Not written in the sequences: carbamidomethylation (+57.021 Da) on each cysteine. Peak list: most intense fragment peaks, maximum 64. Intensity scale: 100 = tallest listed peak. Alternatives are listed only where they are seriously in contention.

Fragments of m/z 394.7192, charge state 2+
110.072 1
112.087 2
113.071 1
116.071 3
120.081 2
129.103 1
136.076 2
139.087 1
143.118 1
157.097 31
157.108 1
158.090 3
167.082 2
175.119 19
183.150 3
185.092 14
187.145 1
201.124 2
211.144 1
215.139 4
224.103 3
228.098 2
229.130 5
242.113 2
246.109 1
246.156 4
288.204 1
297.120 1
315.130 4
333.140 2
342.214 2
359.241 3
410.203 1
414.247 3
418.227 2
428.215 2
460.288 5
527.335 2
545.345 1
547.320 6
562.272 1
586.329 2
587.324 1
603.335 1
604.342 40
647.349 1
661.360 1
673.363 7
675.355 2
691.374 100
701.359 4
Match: PSGSTIAR (confidence 99%)
Chemical formula: C32H57N11O12; Precursor mass error: +6.4 ppm; Explained intensity: 84%; Observed mass: 787.424 Da; Peptide ends: one end was not made by the enzyme; Order taken from the database: none
Peak annotations:
mz,ion
112.09,R-NH3 immonium
157.10,a(2)
157.11,y(1)-H2O
158.09,y(1)-NH3
167.08,b(2)-H2O
175.12,y(1)
185.09,b(2)
187.15,internal TI-CO
215.14,internal TI
224.10,b(3)-H2O
228.10,internal GST-H2O
229.13,y(2)-NH3
242.11,b(3)
246.11,internal GST
246.16,y(2)
333.14,internal SGST
342.21,y(3)-NH3
359.24,y(3)
460.29,y(4)
547.32,y(5)
586.33,y(6)-H2O
604.34,y(6)
673.36,y(7)-H2O
691.37,y(7)

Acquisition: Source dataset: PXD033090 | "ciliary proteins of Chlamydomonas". Taxon: Chlamydomonas reinhardtii. Sample conditions: strain: 21gr (CC-1690, mt+); genotype: wild type; material: cilia. Proteolysis was carried out with trypsin. MS/MS on Q Exactive HF, fragmentation by HCD.